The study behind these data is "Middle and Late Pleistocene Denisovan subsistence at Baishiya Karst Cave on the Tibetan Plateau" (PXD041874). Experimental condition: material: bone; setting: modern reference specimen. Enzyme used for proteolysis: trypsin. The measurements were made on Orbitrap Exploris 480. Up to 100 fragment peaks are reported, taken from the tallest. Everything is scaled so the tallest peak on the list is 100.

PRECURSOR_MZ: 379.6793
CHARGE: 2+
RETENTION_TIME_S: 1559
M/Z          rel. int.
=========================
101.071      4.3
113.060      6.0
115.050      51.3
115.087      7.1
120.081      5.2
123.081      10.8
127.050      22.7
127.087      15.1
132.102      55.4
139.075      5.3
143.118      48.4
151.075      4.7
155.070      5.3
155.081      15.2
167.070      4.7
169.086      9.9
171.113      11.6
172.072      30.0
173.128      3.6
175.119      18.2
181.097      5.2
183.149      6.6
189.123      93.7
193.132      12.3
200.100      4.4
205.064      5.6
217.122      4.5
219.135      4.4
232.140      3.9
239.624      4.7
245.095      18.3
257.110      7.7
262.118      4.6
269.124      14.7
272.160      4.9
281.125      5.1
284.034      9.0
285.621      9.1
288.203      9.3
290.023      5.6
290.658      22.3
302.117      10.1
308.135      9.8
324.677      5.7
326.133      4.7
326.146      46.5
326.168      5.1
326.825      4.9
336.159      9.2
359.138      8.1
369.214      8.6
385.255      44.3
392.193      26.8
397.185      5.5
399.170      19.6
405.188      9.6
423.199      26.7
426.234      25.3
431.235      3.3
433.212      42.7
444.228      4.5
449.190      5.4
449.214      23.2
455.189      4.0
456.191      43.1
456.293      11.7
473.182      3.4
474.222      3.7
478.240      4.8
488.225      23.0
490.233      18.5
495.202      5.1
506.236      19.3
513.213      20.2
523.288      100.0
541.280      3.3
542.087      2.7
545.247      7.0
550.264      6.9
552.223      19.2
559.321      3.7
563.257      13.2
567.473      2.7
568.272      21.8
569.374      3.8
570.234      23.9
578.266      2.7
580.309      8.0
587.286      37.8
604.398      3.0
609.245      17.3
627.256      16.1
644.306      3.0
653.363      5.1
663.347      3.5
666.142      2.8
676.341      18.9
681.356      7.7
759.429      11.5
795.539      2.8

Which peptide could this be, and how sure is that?
GGGPGPM(+15.99)GL
Assignment confidence: almost certain, 98%

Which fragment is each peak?
  115.05 b2
  132.10 y1
  171.11 y2-H2O
  172.07 b3
  189.12 y2
  269.12 b4
  272.16 y3-CH4SO
  302.12 internal-GPM(+15.99)
  308.14 b5-H2O
  326.15 b5
  336.16 y3
  359.14 internal-GPM(+15.99)G
  369.21 y4-CH4SO
  399.17 internal-PGPM(+15.99)
  405.19 b6-H2O
  423.20 b6
  426.23 y5-CH4SO
  433.21 y4
  456.19 internal-PGPM(+15.99)G
  490.23 y5
  506.24 b7-CH4SO
  523.29 y6-CH4SO
  552.22 b7-H2O
  563.26 b8-CH4SO
  570.23 b7
  580.31 y7-CH4SO
  587.29 y6
  609.25 b8-H2O
  627.26 b8
  644.31 y7

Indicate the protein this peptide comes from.
Collagen type I alpha 2 chain (COL1A2, A0A8C6E6G6, Moschus moschiferus), residues 85 to 93.

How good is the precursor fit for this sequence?
Calculated m/z: 379.6787; error: +1.5 ppm.

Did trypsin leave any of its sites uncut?
It has none.